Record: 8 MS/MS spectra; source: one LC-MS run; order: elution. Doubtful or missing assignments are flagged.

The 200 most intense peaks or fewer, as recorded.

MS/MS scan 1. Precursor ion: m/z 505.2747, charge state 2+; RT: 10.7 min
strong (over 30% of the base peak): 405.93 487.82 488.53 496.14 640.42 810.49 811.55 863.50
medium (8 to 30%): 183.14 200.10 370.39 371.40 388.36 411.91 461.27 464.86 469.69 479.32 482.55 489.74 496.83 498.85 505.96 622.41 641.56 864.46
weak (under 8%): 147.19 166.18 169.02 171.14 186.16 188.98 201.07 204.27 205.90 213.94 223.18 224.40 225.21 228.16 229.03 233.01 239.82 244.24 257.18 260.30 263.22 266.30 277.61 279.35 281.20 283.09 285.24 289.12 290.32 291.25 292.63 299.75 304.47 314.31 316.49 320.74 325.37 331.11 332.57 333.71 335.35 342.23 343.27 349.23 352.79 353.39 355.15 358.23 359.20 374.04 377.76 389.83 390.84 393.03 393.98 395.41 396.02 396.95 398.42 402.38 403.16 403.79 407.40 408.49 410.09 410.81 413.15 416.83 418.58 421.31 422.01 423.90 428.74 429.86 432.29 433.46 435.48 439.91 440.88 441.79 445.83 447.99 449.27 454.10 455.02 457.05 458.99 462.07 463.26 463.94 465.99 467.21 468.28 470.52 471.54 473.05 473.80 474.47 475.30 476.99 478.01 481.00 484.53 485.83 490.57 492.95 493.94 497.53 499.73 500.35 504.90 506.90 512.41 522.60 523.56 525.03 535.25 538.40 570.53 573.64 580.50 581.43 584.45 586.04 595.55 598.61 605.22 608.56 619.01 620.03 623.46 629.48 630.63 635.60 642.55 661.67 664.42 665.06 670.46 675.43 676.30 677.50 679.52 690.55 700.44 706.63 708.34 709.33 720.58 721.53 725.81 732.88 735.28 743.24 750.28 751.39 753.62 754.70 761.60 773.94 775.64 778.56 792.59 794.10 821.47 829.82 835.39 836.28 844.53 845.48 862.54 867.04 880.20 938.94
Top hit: AQGLHDQIK
Probability correct: 0.99
Next best: none
Error: -0.4 ppm
Ions assigned: 147.19 -> y1, 260.30 -> y2, 388.36 -> y3, 640.42 -> y5, 810.49 -> y7, 405.93 -> y7 2+, 469.69 -> y8 2+, 200.10 -> b2, 257.18 -> b3, 622.41 -> b6, 863.50 -> b8, 183.14 -> b2-NH3, 845.48 -> b8-H2O, 479.32 -> a5, 370.39 -> b4 or y3-H2O, 496.14 -> precursor-H2O 2+, 641.56 -> y5 13C, 811.55 -> y7 13C, 864.46 -> b8 13C

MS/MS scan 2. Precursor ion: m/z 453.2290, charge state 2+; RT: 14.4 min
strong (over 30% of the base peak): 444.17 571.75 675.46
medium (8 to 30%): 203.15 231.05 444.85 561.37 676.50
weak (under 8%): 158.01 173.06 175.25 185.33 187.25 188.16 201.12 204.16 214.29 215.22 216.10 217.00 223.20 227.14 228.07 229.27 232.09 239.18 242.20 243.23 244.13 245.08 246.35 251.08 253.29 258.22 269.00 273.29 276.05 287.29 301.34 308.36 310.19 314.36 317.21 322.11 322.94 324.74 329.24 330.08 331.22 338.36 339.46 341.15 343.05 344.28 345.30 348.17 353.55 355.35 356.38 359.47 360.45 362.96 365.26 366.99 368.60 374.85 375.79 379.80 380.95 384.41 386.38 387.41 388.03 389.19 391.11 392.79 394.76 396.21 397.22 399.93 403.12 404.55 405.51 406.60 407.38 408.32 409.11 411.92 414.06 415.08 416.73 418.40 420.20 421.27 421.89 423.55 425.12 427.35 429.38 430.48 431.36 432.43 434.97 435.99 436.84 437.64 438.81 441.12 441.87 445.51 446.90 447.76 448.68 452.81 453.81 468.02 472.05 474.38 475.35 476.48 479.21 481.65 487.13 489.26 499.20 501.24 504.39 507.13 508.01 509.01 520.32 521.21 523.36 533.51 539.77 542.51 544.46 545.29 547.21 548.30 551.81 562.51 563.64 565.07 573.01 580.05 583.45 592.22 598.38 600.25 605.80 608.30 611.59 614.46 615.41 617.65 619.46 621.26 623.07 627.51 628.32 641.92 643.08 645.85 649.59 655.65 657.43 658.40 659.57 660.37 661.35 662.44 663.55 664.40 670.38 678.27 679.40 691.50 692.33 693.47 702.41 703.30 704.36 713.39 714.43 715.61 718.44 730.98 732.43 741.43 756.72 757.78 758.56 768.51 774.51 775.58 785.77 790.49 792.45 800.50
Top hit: MVNSDLAR
Probability correct: 0.99
Next best: none
Error: -0.2 ppm
Ions assigned: 175.25 -> y1, 246.35 -> y2, 359.47 -> y3, 474.38 -> y4, 561.37 -> y5, 675.46 -> y6, 774.51 -> y7, 231.05 -> b2, 345.30 -> b3, 547.21 -> b5, 657.43 -> y6-H2O, 203.15 -> a2, 444.17 -> precursor-H2O 2+, 360.45 -> y3 13C, 475.35 -> y4 13C, 548.30 -> b5 13C, 562.51 -> y5 13C, 676.50 -> y6 13C, 775.58 -> y7 13C

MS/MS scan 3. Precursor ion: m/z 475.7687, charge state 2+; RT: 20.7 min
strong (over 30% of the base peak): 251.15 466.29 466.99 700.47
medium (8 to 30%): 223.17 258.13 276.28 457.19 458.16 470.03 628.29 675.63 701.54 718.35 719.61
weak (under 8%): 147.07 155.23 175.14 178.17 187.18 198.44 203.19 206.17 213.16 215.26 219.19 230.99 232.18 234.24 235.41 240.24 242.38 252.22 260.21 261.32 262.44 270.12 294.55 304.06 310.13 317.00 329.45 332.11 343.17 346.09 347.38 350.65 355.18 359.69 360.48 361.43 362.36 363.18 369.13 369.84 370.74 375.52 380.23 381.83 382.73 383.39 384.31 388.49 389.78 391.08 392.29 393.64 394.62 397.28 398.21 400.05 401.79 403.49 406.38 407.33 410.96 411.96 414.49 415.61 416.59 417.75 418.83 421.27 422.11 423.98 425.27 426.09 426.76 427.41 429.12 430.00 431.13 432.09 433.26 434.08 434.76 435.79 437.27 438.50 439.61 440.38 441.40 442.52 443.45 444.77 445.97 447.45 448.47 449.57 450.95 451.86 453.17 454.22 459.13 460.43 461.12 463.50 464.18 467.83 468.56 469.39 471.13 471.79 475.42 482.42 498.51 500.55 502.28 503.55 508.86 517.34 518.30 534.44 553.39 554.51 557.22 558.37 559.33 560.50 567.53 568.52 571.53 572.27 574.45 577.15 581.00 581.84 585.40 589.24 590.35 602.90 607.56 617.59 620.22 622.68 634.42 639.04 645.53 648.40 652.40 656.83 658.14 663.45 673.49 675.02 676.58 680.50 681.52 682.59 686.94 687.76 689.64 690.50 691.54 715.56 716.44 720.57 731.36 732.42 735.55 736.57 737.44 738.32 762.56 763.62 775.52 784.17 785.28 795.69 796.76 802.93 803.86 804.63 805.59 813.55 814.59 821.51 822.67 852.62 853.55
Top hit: HIPVIDEK
Probability correct: 0.95
Next best: none
Error: -0.5 ppm
Ions assigned: 276.28 -> y2, 700.47 -> y6, 813.55 -> y7, 251.15 -> b2, 675.63 -> b6, 804.63 -> b7, 258.13 -> y2-H2O, 223.17 -> a2, 466.29 -> precursor-H2O 2+, 676.58 -> b6 13C, 701.54 -> y6 13C, 805.59 -> b7 13C, 814.59 -> y7 13C

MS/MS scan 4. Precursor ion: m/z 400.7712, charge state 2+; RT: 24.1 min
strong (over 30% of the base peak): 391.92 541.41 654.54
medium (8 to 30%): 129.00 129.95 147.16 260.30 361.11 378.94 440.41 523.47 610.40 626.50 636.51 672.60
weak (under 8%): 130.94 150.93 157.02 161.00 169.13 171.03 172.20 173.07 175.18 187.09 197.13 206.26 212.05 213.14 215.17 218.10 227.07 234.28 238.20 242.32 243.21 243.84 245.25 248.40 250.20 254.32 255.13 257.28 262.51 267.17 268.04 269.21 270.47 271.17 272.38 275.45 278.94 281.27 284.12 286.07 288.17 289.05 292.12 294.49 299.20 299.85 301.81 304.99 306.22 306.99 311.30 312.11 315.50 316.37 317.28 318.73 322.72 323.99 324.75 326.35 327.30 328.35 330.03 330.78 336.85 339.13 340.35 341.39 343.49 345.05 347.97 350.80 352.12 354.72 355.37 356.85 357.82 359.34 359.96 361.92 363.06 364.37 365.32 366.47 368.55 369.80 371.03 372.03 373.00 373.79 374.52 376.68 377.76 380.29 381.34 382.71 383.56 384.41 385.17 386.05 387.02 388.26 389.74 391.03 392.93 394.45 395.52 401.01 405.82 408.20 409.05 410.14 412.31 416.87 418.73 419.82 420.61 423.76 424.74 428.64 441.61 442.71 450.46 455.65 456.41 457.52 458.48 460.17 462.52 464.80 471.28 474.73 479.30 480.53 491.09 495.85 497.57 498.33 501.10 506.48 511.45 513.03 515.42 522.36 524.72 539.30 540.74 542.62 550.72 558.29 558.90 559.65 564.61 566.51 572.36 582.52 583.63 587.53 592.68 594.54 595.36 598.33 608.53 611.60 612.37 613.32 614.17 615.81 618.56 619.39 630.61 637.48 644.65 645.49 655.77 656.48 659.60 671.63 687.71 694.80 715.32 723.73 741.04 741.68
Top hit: RGILTLK
Probability correct: 0.80
Next best: none
Ions assigned: 147.16 -> y1, 260.30 -> y2, 644.65 -> y6, 440.41 -> b4, 541.41 -> b5, 654.54 -> b6, 523.47 -> b5-H2O, 636.51 -> b6-H2O, 626.50 -> y6-H2O or a6, 391.92 -> precursor-H2O 2+, 637.48 -> b6-H2O 13C, 645.49 -> y6 13C

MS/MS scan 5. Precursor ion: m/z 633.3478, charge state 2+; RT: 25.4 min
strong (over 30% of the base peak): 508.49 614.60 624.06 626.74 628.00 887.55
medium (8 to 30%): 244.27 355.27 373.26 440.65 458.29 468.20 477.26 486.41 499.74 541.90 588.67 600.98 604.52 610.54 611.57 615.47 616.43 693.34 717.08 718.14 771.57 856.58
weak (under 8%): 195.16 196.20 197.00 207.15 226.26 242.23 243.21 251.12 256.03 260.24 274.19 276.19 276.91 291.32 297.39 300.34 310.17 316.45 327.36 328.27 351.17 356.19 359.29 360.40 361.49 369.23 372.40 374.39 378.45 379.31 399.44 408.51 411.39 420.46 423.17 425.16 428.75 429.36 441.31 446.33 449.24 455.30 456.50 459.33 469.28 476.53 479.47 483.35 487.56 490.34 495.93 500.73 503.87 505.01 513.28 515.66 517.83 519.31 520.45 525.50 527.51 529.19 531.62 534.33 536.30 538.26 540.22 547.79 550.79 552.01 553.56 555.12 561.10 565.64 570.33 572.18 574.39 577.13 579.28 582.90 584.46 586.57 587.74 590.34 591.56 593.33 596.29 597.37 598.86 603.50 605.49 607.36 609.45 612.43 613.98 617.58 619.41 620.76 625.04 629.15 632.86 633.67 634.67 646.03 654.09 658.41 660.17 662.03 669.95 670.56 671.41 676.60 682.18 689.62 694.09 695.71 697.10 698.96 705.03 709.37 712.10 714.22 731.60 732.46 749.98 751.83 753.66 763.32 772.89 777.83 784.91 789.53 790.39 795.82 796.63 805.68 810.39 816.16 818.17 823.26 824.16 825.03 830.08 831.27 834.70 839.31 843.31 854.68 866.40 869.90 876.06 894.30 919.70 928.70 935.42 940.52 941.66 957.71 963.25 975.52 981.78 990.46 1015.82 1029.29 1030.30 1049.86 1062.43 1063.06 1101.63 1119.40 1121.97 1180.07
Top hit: YSKPTVIWSGK
Probability correct: 0.99
Next best: none
Error: -0.4 ppm
Ions assigned: 477.26 -> y4, 590.34 -> y5, 887.55 -> y8, 508.49 -> y9 2+, 251.12 -> b2, 789.53 -> b7, 975.52 -> b8, 458.29 -> b4-H2O, 771.57 -> b7-H2O, 351.17 -> a3, 624.06 -> precursor-H2O 2+

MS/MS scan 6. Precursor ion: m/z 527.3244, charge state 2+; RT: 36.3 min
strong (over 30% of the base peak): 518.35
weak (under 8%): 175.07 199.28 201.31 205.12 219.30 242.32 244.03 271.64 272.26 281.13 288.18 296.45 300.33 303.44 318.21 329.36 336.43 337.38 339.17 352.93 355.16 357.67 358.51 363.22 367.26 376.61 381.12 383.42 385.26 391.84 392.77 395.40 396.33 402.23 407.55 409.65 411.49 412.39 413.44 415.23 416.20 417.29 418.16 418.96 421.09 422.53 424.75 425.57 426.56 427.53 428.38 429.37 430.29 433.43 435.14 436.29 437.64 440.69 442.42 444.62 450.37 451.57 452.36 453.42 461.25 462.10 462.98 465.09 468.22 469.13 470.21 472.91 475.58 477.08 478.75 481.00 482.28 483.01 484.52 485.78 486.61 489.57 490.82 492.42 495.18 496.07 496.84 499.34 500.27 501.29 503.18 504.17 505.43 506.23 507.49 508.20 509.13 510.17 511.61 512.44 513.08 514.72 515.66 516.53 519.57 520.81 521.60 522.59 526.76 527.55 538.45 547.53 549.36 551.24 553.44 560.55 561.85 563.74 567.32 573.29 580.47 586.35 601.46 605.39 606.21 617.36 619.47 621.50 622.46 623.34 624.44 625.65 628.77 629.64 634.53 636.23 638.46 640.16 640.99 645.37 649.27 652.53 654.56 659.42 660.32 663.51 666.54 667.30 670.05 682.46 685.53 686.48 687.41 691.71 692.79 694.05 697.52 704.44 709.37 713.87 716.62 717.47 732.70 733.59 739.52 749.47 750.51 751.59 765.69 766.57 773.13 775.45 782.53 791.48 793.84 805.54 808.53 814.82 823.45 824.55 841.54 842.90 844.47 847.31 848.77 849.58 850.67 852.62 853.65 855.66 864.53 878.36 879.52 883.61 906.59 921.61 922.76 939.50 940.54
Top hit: IGTPVALNLR
Probability correct: 0.90
Next best: none
Error: +0.0 ppm
Ions assigned: 782.53 -> y7, 391.84 -> y7 2+, 442.42 -> y8 2+, 433.43 -> y8-H2O 2+, 518.35 -> precursor-H2O 2+

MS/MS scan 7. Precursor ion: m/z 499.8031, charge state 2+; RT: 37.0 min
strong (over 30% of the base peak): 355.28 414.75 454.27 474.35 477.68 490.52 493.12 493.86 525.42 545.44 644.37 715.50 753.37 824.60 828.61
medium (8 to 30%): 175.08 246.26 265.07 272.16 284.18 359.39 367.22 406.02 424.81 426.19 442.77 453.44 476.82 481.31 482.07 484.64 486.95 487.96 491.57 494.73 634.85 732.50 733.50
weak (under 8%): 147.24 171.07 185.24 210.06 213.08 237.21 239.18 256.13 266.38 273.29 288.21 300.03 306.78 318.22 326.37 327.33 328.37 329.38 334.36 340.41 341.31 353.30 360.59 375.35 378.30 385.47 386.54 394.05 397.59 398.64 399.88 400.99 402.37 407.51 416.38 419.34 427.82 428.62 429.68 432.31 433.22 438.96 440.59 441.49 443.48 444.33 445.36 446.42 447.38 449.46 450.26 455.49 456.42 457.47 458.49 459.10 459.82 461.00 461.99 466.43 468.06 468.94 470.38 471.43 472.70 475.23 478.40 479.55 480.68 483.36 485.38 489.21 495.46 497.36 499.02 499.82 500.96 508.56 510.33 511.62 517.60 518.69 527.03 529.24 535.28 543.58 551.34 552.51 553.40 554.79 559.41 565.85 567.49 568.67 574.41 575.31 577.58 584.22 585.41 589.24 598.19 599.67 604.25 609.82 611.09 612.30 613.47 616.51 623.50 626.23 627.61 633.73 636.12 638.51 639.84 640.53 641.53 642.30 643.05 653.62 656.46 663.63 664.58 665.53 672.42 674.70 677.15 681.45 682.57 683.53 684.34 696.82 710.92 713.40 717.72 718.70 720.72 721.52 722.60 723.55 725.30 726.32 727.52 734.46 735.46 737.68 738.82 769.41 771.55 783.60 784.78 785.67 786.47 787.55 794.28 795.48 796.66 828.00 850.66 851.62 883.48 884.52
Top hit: AVLAVADLAR
Probability correct: 0.99
Next best: none
Error: -0.4 ppm
Ions assigned: 175.08 -> y1, 246.26 -> y2, 359.39 -> y3, 474.35 -> y4, 545.44 -> y5, 644.37 -> y6, 715.50 -> y7, 828.61 -> y8, 414.75 -> y8 2+, 284.18 -> b3, 355.28 -> b4, 454.27 -> b5, 525.42 -> b6, 824.60 -> b9, 406.02 -> y8-H2O 2+, 475.23 -> y4 13C

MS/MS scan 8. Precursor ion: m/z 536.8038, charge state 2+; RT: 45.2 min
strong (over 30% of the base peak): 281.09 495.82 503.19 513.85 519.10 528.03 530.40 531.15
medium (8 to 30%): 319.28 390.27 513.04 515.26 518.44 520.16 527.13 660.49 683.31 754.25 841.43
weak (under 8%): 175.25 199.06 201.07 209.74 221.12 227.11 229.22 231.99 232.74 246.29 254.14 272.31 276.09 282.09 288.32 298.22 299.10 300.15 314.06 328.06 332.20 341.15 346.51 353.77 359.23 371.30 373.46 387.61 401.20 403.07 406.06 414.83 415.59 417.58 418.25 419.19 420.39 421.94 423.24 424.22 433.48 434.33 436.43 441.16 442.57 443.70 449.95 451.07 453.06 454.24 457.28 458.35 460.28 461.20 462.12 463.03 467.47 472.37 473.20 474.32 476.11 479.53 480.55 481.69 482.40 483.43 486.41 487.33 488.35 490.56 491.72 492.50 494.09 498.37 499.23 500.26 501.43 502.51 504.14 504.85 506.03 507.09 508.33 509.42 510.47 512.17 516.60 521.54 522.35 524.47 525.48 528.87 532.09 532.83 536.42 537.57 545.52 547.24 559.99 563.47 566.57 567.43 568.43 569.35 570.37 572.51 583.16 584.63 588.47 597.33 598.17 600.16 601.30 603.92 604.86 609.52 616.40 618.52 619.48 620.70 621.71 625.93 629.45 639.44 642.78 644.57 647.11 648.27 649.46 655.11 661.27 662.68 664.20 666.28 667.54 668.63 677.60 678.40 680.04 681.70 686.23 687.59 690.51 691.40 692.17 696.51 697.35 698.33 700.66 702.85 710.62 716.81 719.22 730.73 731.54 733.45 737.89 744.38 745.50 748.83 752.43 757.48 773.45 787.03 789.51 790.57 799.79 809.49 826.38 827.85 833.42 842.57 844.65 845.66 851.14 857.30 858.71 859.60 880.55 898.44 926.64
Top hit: DIVELIASGR
Probability correct: 0.98
Next best: none
Error: +0.6 ppm
Ions assigned: 231.99 -> y2, 319.28 -> y3, 390.27 -> y4, 503.19 -> y5, 616.40 -> y6, 229.22 -> b2, 570.37 -> b5, 683.31 -> b6, 754.25 -> b7, 841.43 -> b8, 528.03 -> precursor-H2O 2+, 504.14 -> y5 13C, 842.57 -> b8 13C

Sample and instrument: Gel-free/label-free proteomics of soybean root including hypocotyl; protein extraction, tryptic digestion, nanoLC-MS/MS on an LTQ Orbitrap. The sample: organism: Glycine max. Proteolysis was carried out with trypsin. The mass spectrometer used for acquisition was LTQ Orbitrap. Low-resolution MS/MS; allow 0.5 m/z on fragment masses.